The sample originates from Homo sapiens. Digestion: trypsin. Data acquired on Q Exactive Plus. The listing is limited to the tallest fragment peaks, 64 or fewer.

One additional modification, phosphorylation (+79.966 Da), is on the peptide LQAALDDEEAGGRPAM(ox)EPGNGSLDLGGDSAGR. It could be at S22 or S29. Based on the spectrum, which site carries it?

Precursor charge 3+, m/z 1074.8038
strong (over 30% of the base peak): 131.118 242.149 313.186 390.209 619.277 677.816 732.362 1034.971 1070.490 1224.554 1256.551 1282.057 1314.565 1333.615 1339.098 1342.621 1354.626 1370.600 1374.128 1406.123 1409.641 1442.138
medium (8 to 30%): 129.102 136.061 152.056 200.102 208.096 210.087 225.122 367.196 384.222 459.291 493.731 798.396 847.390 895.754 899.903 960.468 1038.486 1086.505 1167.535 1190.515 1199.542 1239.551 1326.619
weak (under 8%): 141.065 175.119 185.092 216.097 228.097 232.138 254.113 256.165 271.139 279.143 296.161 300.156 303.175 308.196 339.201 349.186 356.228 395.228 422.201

The modification is assigned to S22: LQAALDDEEAGGRPAM(ox)EPGNGS(ph)LDLGGDSAGR. The ion evidence from y4 at 390.209, y7 at 619.277 and y8 at 732.362 matches a modified S22 and not a modification on S29.

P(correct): 99%
Interpreted peaks:
  175.119 y1
  200.102 int(QA)
  216.097 int(SAG)
  225.122 b2-NH3
  232.138 y2
  242.149 b2
  256.165 int(AAL)
  271.139 int(QAA)
  296.161 b3-NH3
  300.156 int(ALD)
  303.175 y3
  313.186 b3
  356.228 a4
  367.196 b4-NH3
  384.222 b4
  390.209 y4
  619.277 y7
  677.816 y15-H3PO4++
  732.362 y8
  847.390 y9
  899.903 y19-H3PO4++
  960.468 y10
  1034.971 y22-H3PO4++
  1070.490 y23-H3PO4++
  1086.505 y12-H3PO4
  1199.542 y25-H3PO4++
  1314.565 y27-H3PO4++
  1326.619 b13
  1354.626 y15-H3PO4
  1442.138 y30-H3PO4++